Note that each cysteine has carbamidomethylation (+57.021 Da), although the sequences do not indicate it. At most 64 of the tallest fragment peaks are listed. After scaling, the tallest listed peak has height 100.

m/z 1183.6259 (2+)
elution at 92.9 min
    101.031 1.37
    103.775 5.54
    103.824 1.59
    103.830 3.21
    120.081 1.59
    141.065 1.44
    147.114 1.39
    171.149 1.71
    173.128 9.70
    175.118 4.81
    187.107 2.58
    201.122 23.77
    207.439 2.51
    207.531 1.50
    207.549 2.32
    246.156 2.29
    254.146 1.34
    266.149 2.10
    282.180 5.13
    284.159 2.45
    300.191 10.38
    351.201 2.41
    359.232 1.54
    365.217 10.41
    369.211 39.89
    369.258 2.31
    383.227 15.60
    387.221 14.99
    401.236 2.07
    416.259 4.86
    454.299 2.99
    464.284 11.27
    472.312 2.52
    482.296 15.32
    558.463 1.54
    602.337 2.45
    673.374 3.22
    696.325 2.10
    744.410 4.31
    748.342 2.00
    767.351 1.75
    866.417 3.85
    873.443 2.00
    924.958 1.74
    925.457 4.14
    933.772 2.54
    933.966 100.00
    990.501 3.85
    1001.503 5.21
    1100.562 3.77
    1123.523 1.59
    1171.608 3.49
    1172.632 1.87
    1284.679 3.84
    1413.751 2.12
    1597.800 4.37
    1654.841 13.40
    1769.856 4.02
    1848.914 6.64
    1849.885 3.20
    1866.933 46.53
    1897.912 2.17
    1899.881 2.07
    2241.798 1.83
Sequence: TVVSIPN[Deamidated]GPSELAVQEAAWGLAR
Assignment confidence: 0.99
Modified residues: deamidation on N7
Monoisotopic mass: 2365.2278 Da
Mass error: +4.0 ppm
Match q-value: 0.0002
Matched peaks: 173.128 (a2), 175.118 (y1), 187.107 (internal VS), 201.122 (b2), 246.156 (y2), 282.180 (b3-H2O), 300.191 (b3), 359.232 (y3), 369.211 (b4-H2O), 387.221 (b4), 416.259 (y4), 482.296 (b5-H2O), 602.337 (y5), 673.374 (y6), 744.410 (y7), 873.443 (y8), 924.958 (y18-H2O²⁺), 925.457 (y18-NH3²⁺), 933.966 (y18²⁺), 990.501 (y19²⁺), 1001.503 (y9), 1100.562 (y10), 1171.608 (y11), 1413.751 (y13), 1597.800 (y15), 1654.841 (y16), 1769.856 (y17), 1848.914 (y18-H2O), 1849.885 (y18-NH3), 1866.933 (y18)

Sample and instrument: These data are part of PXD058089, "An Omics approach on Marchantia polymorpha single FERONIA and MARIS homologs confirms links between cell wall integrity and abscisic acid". organism=Marchantia polymorpha. The sample: run type: fraction series; material: thallus with rhizoids; pooled conditions: Tak-1, Tak-2, Mpfer-1, Mpmri-1; extract: strong cation exchange fractionation; fraction: SCX fraction 5. Proteins were proteolysed with trypsin. Instrument and fragmentation method: Q Exactive Plus, HCD.